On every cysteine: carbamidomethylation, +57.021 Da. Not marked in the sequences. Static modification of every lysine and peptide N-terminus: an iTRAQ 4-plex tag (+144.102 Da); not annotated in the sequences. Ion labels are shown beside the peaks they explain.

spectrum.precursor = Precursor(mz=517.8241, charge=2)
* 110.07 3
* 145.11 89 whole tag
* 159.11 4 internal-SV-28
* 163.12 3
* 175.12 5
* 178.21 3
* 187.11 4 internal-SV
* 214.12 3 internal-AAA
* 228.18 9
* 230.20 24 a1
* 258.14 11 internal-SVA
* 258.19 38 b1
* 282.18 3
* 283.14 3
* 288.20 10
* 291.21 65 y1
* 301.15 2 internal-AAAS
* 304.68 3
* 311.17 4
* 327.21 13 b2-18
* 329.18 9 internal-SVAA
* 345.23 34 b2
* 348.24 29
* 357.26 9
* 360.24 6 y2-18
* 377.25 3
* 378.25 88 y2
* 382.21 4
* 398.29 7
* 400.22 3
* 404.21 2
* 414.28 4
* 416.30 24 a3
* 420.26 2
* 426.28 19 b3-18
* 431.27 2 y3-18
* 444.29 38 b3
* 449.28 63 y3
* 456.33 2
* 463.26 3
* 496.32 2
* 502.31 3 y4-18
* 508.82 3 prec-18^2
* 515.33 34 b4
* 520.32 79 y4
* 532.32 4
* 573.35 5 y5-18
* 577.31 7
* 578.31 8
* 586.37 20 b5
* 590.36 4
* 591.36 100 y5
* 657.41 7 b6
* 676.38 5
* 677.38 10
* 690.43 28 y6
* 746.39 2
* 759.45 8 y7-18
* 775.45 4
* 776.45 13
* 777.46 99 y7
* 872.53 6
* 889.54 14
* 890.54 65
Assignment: ISVAAASK (confident, 99%)
Molecular formula: C40[13C]6H83N11[15N]2O13
Calculated mass: 1033.6375 Da
Mass error: -3.7 ppm
Explained intensity: 78%
Backbone bonds with an ion: 7 of 7
Protein match: Proteasome subunit beta type-5 (Psmb5, O55234)
Location: 133-140
Protein's organism: Mus musculus
Observed mass: 1033.634 Da

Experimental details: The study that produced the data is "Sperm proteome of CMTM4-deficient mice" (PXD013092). Sample: Mus musculus. Recorded for this sample: material: sperm; itraq mix: Cmtm4 knockout and wild type. Proteolysis was carried out with trypsin. Mass spectrometer: Q Exactive.